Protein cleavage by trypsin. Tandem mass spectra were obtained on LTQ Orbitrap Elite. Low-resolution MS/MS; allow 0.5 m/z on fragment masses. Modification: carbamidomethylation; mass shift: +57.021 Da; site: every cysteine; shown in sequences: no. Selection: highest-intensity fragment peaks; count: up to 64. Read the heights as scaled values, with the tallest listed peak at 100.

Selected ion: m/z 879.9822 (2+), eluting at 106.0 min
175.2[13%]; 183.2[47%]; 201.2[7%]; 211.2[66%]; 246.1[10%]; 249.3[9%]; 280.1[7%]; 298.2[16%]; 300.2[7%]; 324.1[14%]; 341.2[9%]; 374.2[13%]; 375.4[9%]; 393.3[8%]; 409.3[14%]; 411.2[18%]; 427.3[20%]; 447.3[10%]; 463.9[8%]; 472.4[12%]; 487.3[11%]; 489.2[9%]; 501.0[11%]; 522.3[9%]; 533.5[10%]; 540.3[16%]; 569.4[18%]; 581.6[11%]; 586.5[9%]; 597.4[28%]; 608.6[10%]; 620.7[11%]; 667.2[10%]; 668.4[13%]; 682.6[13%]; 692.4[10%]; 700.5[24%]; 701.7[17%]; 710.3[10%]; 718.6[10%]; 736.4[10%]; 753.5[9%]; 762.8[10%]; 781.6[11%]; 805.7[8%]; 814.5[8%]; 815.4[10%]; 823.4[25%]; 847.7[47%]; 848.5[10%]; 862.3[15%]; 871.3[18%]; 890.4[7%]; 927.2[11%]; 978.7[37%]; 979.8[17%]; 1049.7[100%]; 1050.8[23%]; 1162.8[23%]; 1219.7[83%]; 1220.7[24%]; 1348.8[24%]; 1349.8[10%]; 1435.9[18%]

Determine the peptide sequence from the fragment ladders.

The neutral mass calculated from the precursor m/z 879.9822 and charge 2+ is 1757.950 Da.

With water plus a proton (19.018) as the starting point, the y ladder from the C-terminus reads:
y1 175.2: +156.2 = R
y2 246.1: +70.9 = A
y3 374.2: +128.1 = K/Q
y4 487.3: +113.1 = L/I
y5 586.5: +99.2 = V
y6 700.5: +114.0 = N
y7 847.7: +147.2 = F
y8 978.7: +131.0 = M
y9 1049.7: +71.0 = A
y10 1162.8: +113.1 = L/I
y11 1219.7: +56.9 = G
y12 1348.8: +129.1 = E
y13 1435.9: +87.1 = S
End of the y ladder to MH+: 323.1 = a gap, perhaps C(+57.02) + Y, or H + W

For the b series, read from the N-terminus and start from a proton (1.007):
b2 211.2: +210.2 = a gap, perhaps L/I + P
b3 324.1: +112.9 = L/I
b4 411.2: +87.1 = S
b5 540.3: +129.1 = E
b6 597.4: +57.1 = G
b8 781.6: +184.2 = a gap, perhaps A + L/I, or P + S

Combined: [210.2 Da]LSEGLAMFNVL(K/Q)AR. These steps give only the mass of each gap. Leu and Ile weigh the same, so both are written L.

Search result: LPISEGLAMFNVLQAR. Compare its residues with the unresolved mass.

210.2 Da is LP, whose residues add up to 210.137.
The whole peptide comes to 1757.950 Da, against 1757.950 measured.

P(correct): 0.99
Matched peaks: 175.2 y1; 246.1 y2; 374.2 y3; 487.3 y4; 586.5 y5; 700.5 y6; 847.7 y7; 978.7 y8; 1049.7 y9; 1162.8 y10; 1219.7 y11; 1348.8 y12; 1435.9 y13; 718.6 y13^2; 823.4 y15^2; 211.2 b2; 324.1 b3; 411.2 b4; 540.3 b5; 597.4 b6; 781.6 b8; 814.5 y15-H2O^2; 393.3 b4-H2O; 522.3 b5-H2O; 692.4 b7-H2O; 183.2 a2; 569.4 a6 or y5-NH3; 682.6 a7 or y6-H2O; 871.3 parent-H2O^2; 848.5 y7 iso1; 979.8 y8 iso1; 1050.8 y9 iso1; 1220.7 y11 iso1; 1349.8 y12 iso1